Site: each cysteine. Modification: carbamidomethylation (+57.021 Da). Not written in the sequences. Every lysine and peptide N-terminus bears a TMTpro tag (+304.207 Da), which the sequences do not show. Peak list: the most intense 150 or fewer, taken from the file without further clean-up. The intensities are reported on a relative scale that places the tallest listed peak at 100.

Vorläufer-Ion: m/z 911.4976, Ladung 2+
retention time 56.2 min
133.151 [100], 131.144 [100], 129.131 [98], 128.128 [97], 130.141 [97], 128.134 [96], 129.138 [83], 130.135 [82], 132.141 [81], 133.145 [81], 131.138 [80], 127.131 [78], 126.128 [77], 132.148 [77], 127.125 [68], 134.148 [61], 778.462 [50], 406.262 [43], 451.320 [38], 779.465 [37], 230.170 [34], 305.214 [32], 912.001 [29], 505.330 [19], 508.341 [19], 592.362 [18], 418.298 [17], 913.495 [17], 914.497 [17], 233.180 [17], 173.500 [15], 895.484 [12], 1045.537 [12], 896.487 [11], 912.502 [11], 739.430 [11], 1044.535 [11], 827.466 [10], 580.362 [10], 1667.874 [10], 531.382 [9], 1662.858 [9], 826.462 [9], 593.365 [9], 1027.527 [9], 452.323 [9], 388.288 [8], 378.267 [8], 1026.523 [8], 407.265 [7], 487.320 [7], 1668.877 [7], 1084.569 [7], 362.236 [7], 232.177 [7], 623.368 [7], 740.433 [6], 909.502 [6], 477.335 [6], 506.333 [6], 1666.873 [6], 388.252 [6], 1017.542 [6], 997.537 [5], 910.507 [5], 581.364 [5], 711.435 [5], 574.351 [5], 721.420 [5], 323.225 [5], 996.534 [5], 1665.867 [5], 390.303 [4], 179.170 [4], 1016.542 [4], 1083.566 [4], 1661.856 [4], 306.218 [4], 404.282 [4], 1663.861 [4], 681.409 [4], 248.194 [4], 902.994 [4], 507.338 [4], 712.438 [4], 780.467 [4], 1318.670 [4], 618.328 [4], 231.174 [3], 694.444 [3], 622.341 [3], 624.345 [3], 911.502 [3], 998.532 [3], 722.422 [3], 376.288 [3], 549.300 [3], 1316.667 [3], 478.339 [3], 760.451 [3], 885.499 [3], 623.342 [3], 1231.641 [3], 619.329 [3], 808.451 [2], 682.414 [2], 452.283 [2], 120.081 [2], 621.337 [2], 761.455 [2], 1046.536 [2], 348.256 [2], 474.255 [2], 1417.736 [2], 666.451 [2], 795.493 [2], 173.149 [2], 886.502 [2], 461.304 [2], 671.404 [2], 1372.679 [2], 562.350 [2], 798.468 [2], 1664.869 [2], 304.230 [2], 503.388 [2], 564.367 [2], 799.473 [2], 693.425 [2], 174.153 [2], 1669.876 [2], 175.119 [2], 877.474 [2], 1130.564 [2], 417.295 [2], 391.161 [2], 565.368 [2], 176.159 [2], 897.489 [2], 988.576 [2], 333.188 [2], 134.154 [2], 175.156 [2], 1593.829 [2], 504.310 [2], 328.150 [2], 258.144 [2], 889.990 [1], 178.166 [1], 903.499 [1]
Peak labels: {"120.081": "immonium F", "126.128": "reporter ion", "127.125": "reporter ion", "127.131": "reporter ion", "128.128": "reporter ion", "128.134": "reporter ion", "129.131": "reporter ion", "129.138": "reporter ion", "130.135": "reporter ion", "130.141": "reporter ion", "131.138": "reporter ion", "131.144": "reporter ion", "132.141": "reporter ion", "132.148": "reporter ion", "133.145": "reporter ion", "133.151": "reporter ion", "134.148": "reporter ion", "134.154": "reporter ion", "305.214": "intact tag", "306.218": "intact tag iso1", "328.150": "internal PTE", "378.267": "a1", "406.262": "b1", "407.265": "b1 iso1", "451.320": "y1", "452.323": "y1 iso1", "477.335": "a2", "478.339": "a2 iso1", "487.320": "b2-H2O", "505.330": "b2", "506.333": "b2 iso1", "507.338": "b2 iso2", "562.350": "y2-H2O", "564.367": "a3", "574.351": "b3-H2O", "580.362": "y2", "581.364": "y2 iso1", "592.362": "b3", "593.365": "b3 iso1", "681.409": "y3", "682.414": "y3 iso1", "711.435": "a4", "712.438": "a4 iso1", "721.420": "b4-H2O", "722.422": "b4-H2O iso1", "739.430": "b4", "740.433": "b4 iso1", "760.451": "y4-H2O", "761.455": "y4-H2O iso1", "778.462": "y4", "779.465": "y4 iso1", "780.467": "y4 iso2", "798.468": "a5", "799.473": "a5 iso1", "808.451": "b5-H2O", "826.462": "b5", "885.499": "a6", "886.502": "a6 iso1", "895.484": "b6-H2O", "896.487": "b6-H2O iso1", "897.489": "b6-H2O iso2", "902.994": "precursor-NH3²⁺", "903.499": "precursor-NH3²⁺ iso1", "909.502": "y5", "910.507": "y5 iso1", "911.502": "precursor²⁺", "913.495": "b6", "914.497": "b6 iso1", "996.534": "y6", "997.537": "y6 iso1", "998.532": "y6 iso2", "1016.542": "a7", "1026.523": "b7-H2O", "1027.527": "b7-H2O iso1", "1044.535": "b7", "1045.537": "b7 iso1", "1046.536": "b7 iso2", "1083.566": "y7"}
Ranking:
#1 TVSFSSMPTEK (99%)
Modified residues: only the fixed ones
Elemental formula: C68[13C]14H134N14[15N]4O25S
Calculated monoisotopic mass: 1820.9839 Da
Matched intensity: 84%
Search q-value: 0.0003
Protein: Phosphoinositide phospholipase C (Plcl2, F1M324)

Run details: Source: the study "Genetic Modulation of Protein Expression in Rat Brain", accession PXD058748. Sample organism: Rattus norvegicus. Sample conditions: material: whole brain. Digested with trypsin. The mass spectrometer used was Orbitrap Fusion, with HCD as the fragmentation method.